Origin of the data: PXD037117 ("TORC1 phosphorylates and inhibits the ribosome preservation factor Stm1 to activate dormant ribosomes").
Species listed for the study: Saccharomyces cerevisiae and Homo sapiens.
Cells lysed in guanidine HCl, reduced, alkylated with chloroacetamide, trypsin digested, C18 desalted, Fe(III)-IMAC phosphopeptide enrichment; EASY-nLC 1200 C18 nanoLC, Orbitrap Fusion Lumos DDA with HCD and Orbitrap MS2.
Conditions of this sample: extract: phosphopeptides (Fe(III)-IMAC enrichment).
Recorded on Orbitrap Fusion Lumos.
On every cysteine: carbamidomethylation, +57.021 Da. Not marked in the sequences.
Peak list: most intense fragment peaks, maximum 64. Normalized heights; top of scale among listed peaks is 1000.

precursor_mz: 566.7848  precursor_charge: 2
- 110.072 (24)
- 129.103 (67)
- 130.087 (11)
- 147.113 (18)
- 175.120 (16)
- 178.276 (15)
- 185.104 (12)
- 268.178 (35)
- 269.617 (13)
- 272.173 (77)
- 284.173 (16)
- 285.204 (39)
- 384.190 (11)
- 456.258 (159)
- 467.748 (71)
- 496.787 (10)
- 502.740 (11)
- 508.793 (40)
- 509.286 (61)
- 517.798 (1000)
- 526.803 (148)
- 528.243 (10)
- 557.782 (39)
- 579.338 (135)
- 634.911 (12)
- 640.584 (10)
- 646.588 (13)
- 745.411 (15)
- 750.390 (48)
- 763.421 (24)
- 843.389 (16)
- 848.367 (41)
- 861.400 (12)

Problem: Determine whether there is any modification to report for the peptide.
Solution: Yes. On the peptide: phosphorylation on S5.

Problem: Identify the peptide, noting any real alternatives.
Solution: KRPQS(ph)PSPR
Conf.: very high

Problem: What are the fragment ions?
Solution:
| m/z | ion |
|---|---|
| 517.798 | precursor-H3PO4^2 |
| 456.258 | y4 |
| 579.338 | b5-H3PO4 |
| 272.173 | y2 |
| 750.390 | y7-H3PO4 |
| 848.367 | y7 |
| 557.782 | precursor-H2O^2 |
| 285.204 | b2 |
| 268.178 | b2-NH3 |
| 763.421 | b7-H3PO4 |
| 843.389 | b7-H2O |
| 175.120 | y1 |
| 861.400 | b7 |
| 502.740 | y8^2 |

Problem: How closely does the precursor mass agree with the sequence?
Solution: Using the theoretical m/z of 566.7848, one obtains an error of 0.0 ppm.

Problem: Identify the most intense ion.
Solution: m/z 517.798 is assigned as precursor-H3PO4^2, that is, the whole peptide after loss of phosphoric acid.

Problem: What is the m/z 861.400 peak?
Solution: m/z 861.400 is labelled b7, which refers to the first 7 residues (KRPQSPS), charge 1+.

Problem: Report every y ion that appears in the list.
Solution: y1, y2, y4, y7 and y8.